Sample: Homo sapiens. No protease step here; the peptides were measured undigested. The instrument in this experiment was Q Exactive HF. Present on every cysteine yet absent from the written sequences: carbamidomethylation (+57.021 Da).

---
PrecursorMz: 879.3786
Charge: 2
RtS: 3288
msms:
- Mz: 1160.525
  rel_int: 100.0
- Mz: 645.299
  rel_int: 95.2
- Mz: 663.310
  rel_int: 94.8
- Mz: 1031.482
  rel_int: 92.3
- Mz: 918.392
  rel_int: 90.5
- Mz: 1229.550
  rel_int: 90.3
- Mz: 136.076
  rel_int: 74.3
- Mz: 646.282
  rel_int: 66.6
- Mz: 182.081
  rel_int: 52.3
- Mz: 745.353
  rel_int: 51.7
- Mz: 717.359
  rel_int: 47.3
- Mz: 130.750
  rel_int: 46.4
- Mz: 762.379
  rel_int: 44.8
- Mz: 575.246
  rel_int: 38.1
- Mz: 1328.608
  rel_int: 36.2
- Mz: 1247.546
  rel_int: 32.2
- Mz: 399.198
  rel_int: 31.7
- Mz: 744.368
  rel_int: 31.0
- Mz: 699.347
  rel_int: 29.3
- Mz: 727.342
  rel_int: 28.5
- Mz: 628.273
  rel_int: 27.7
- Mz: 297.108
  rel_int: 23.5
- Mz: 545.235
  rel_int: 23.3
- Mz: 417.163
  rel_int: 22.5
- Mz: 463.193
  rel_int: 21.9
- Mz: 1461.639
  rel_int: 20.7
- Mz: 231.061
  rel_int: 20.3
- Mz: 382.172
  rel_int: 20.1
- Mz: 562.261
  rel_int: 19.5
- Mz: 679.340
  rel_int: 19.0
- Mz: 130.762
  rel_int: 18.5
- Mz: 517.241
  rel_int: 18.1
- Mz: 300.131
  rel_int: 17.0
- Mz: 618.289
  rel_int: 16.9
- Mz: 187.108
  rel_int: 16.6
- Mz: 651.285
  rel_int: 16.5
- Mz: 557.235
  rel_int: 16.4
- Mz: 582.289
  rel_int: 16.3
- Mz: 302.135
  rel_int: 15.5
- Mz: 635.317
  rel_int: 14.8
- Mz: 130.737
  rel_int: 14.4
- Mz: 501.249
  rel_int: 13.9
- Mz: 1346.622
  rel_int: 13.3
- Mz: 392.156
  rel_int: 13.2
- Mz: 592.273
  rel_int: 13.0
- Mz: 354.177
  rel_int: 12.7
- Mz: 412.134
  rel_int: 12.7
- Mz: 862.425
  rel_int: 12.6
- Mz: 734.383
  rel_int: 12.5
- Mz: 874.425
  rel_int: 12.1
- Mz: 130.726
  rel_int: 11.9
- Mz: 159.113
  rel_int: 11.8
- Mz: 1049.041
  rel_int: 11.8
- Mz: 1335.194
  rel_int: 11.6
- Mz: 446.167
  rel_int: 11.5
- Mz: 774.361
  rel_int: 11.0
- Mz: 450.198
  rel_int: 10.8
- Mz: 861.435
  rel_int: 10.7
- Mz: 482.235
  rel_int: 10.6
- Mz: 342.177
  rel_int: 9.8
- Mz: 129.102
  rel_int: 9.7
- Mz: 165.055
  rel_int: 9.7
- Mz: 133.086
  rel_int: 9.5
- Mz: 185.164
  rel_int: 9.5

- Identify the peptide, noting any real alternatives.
  1) YSLHGSSGEIESVDDY [0.99]

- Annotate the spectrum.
  1160.525: b11, 645.299: b6, 1031.482: b10, 918.392: b9, 1229.550: b12-18, 136.076: Imm-Y, 182.081: y1, 1328.608: b13-18, 1247.546: b12, 297.108: y2, 417.163: internal SVDD, 1461.639: b14, 231.061: internal DD, 187.108: internal SV, 302.135: internal SVD, 501.249: b4, 1346.622: b13, 412.134: y3, 159.113: internal SV-28

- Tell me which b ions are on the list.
  b4, b6, b9, b10, b11, b12, b13 and b14.

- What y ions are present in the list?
  y1, y2 and y3.